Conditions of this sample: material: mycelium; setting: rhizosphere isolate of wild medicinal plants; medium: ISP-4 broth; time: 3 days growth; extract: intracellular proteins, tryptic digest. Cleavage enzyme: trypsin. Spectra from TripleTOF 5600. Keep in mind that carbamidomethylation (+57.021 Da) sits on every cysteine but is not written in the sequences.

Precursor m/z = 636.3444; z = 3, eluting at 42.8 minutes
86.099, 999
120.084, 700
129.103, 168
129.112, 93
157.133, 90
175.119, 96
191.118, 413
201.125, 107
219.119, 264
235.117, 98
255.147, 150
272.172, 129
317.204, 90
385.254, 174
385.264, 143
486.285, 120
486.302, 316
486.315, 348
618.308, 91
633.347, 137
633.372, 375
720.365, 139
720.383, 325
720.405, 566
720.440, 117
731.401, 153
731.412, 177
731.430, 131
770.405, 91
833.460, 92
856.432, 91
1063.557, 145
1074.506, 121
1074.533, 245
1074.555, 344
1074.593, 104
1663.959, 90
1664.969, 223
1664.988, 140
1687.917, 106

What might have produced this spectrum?
1. AFGDKVLIDDLSFTLPR (99%)

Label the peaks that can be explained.
86.099: immonium L/I | 720.405: y6 | 191.118: a2 | 633.372: y5 | 1074.555: b10 | 486.302: y4 | 731.412: b7 | 385.254: y3 | 255.147: y2-17 | 1063.557: y9 | 272.172: y2 | 201.125: LS internal | 175.119: y1 | 129.112: immonium R

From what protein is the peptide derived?
Energy-dependent translational throttle protein EttA (ettA, A0ABM9GTN3), residues 330 to 346.

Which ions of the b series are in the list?
b7 and b10.